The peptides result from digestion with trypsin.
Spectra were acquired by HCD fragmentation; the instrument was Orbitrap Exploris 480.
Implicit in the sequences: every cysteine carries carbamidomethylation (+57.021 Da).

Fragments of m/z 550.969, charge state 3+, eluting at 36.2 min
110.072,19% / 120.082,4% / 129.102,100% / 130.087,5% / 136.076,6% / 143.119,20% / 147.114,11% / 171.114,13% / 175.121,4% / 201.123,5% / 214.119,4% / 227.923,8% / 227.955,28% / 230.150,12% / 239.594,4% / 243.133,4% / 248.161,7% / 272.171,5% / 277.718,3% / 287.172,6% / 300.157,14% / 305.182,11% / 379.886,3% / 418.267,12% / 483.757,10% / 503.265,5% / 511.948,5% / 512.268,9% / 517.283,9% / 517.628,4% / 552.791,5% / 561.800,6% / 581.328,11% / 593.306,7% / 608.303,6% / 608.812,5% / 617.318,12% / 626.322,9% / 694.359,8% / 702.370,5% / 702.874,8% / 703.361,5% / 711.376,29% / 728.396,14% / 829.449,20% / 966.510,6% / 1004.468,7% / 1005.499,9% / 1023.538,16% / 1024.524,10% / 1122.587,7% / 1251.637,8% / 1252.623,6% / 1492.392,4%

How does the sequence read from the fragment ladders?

The precursor appears at m/z 550.969 with charge 3+; its neutral mass is 1649.885 Da.

y-ion ladder, read starting at the C-terminus, from H2O plus a proton (19.018):
y1 147.114: +128.096 = K
y2 248.161: +101.047 = T
y3 305.182: +57.021 = G
y4 418.267: +113.085 = L/I
y5 581.328: +163.061 = Y
y6 728.396: +147.068 = F
y7 829.449: +101.053 = T
y8 966.510: +137.061 = H
y9 1023.538: +57.028 = G
y10 1122.587: +99.049 = V
y11 1251.637: +129.050 = E
End of the y ladder to MH+: 399.26 = unidentified residues

b series | from N-terminus | start H+ (1.007):
b2 230.150: +229.143 = a gap (could be K + T, in either order)
b3 287.172: +57.022 = G

Between the cleavages of b 287.172 and y 1251.637, by the precursor mass: 113.09 = L/I

That gives [229.143 Da]GLEVGHTFYLGTK; these steps do not settle the rest. Each L may be isoleucine.

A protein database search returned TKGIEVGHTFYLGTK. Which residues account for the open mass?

229.143 Da is TK, whose residues add up to 229.143.
Calculated mass 1649.878 Da; observed 1649.885 Da.

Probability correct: 99%
Peak assignments:
ion	m/z
imm. H	110.072
imm. F	120.082
y1-H2O+	129.102
y1-NH3+	130.087
imm. Y	136.076
int(GI-CO)	143.119
y1+	147.114
int(GI)	171.114
y4-NH3++	201.123
b2+	230.150
int(IE)	243.133
y2+	248.161
b3+	287.172
int(GIE)	300.157
y3+	305.182
y4+	418.267
y8++	483.757
y9-H2O++	503.265
y9++	512.268
y14+++	517.283
y10-H2O++	552.791
y10++	561.800
y5+	581.328
b11-NH3++	608.812
b11++	617.318
y11++	626.322
b13++	702.370
b13++ M+1	702.874
y13++	711.376
y6+	728.396
y7+	829.449
y8+	966.510
y9+	1023.538
y10+	1122.587
y11+	1251.637